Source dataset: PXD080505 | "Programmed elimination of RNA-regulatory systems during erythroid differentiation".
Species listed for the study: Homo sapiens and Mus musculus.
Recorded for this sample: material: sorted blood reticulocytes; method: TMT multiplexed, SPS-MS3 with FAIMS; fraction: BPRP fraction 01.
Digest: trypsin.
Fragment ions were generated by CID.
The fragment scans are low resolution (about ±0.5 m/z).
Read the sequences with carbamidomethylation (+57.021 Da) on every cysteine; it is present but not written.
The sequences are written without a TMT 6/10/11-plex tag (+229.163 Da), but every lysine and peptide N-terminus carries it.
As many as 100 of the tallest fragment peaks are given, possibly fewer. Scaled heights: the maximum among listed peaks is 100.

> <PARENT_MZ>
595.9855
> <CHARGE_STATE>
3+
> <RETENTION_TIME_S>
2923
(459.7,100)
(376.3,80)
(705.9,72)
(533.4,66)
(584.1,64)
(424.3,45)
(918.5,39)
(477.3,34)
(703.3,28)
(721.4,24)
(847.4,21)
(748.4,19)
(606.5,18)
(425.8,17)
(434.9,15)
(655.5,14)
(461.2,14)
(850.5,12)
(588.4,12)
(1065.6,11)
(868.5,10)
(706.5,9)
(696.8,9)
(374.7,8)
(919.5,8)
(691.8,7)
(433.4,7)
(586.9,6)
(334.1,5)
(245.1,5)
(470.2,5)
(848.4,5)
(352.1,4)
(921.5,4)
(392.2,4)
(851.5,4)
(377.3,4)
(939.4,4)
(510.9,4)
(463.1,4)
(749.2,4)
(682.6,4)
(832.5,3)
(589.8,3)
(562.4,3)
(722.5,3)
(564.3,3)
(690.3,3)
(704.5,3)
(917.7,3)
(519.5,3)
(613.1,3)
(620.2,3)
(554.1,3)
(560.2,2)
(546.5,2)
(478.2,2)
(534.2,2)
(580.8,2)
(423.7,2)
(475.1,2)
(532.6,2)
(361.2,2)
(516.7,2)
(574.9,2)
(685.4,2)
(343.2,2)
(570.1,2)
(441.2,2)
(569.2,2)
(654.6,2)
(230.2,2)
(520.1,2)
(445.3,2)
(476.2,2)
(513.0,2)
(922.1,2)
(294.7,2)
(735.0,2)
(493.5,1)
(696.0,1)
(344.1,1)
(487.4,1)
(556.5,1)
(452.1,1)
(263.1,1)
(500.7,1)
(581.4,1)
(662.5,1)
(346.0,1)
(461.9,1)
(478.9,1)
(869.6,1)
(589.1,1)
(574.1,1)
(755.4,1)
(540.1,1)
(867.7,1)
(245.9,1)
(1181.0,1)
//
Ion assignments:
* 361.2 = y4^2
* 374.7 = b4^2
* 376.3 = y1
* 377.3 = y1 iso1
* 424.3 = b5^2
* 425.8 = y5-H2O^2
* 434.9 = y5^2
* 459.7 = b6^2
* 461.2 = y6-H2O^2
* 470.2 = y6^2
* 477.3 = y2
* 478.2 = y2 iso1
* 533.4 = b7^2
* 584.1 = y8^2
* 588.4 = y3-H2O
* 606.5 = y3
* 620.2 = b3
* 655.5 = b9^2
* 696.8 = b10-H2O^2
* 703.3 = y4-H2O
* 705.9 = b10^2
* 721.4 = y4
* 722.5 = y4 iso1
* 748.4 = b4
* 749.2 = b4 iso1
* 847.4 = b5
* 848.4 = b5 iso1
* 850.5 = y5-H2O
* 868.5 = y5
* 869.6 = y5 iso1
* 918.5 = b6
* 919.5 = b6 iso1
* 921.5 = y6-H2O
* 939.4 = y6
* 1065.6 = b7
Sequence: NFEQVAFDETK (prob. 99%)
PTMs: only the fixed ones; Molecular formula: C75[13C]8H126N16[15N]2O25; Calculated monoisotopic mass: 1784.9351 Da; Mass error: -0.2 ppm; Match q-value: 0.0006; Measured neutral mass: 1784.935 Da